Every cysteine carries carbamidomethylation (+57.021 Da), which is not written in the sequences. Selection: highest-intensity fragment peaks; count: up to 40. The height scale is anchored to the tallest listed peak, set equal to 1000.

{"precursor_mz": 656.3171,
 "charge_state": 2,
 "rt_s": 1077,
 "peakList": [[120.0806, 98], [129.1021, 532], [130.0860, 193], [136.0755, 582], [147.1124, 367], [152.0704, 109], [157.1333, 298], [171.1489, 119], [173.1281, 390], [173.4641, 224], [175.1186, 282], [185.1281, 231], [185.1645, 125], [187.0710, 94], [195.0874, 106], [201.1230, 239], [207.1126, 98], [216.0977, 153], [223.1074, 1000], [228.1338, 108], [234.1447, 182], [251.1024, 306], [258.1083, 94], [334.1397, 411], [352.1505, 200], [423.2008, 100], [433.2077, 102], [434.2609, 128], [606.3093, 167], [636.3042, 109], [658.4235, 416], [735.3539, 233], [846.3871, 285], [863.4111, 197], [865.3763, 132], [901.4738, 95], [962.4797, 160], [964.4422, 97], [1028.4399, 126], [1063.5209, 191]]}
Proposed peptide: AIVYSM[Oxidation]TPEER [very strong]
Modified residues: oxidation on M6; Calculated mass: 1310.6177 Da; Precursor mass error: +1.5 ppm; Intensity explained: 20%; Backbone bonds with an ion: 5 of 10; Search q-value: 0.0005; Precursor neutral mass: 1310.620 Da; Order not shown by the fragments: A1-I2, S5-P8
Annotated peaks:
136.0755,imm(Y)
157.1333,a2
175.1186,y1
185.1281,b2
433.2077,y3
865.3763,y7
964.4422,y8-CH4SO
1028.4399,y8
Probably mixed in: SYTVQEGDSLSK/2 at m/z 657.32, with y1 147.1124, y2 234.1447, b2 251.1024, b3 352.1505, y4 434.2609, y6 606.3093, y7 735.3539, y8 863.4111, y9 962.4797

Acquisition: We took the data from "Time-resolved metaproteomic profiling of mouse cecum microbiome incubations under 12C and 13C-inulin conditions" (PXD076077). The proteins were cleaved with trypsin. MS/MS on Orbitrap Fusion, fragmentation by HCD.